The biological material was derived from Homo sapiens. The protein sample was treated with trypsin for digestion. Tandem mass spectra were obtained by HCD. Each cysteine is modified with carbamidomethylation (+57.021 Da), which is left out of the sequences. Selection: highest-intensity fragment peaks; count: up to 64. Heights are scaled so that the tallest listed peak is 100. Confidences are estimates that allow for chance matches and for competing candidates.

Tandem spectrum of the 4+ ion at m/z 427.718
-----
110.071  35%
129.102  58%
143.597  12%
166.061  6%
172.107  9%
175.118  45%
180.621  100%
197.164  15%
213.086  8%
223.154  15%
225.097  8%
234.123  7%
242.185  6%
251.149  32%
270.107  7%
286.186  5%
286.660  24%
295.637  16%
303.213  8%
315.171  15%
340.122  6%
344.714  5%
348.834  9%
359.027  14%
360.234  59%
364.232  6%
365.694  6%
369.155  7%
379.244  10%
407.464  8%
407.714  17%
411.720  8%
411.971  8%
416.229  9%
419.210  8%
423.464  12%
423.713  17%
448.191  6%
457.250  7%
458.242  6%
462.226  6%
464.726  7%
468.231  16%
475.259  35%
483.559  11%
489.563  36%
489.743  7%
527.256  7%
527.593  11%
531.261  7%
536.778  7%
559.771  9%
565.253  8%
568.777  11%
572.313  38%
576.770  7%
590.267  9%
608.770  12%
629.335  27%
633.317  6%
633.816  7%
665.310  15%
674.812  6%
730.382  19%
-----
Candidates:
1. KLHISHDM[Oxidation]TGPDGKR, very high
Formula: C71H118N24O23S
Calculated mass: 1706.8522 Da
Intensity explained: 78%
Backbone bonds with an ion: 13 of 14
Protein: Homeobox protein Hox-B5 (HOXB5, P09067)
Residues the ladder does not order: H6-D7
Ion assignments: 175.118 [y1], 303.213 [y2], 360.234 [y3], 180.621 [y3(2+)], 475.259 [y4], 572.313 [y5], 286.660 [y5(2+)], 629.335 [y6], 315.171 [y6(2+)], 730.382 [y7], 365.694 [y7(2+)], 565.253 [y10(2+)], 608.770 [y11(2+)], 665.310 [y12(2+)], 489.563 [y13(3+)], 527.256 [y14(3+)], 242.185 [b2], 379.244 [b3], 416.229 [b7(2+)], 489.743 [b8(2+)], 568.777 [b10(2+)], 674.812 [b12(2+)], 286.186 [y2-17], 143.597 [y2-17(2+)], 172.107 [y3-17(2+)], 457.250 [y4-18], 576.770 [y11-64(2+)], 633.317 [y12-64(2+)], 407.714 [b7-17(2+)], 531.261 [b9-18(2+)], 559.771 [b10-18(2+)], 411.720 [parent-64(4+)], 423.464 [parent-17(4+)], 213.086 [int(PD)], 223.154 [int(LH-28)], 225.097 [int(SH)], 251.149 [int(LH)], 270.107 [int(GPD)], 340.122 [int(SHD)], 364.232 [int(LHI)], 110.071 [imm H], 411.971 [parent-64(4+) isotope], 423.713 [parent-17(4+) isotope], 527.593 [y14(3+) isotope], 633.816 [y12-64(2+) isotope]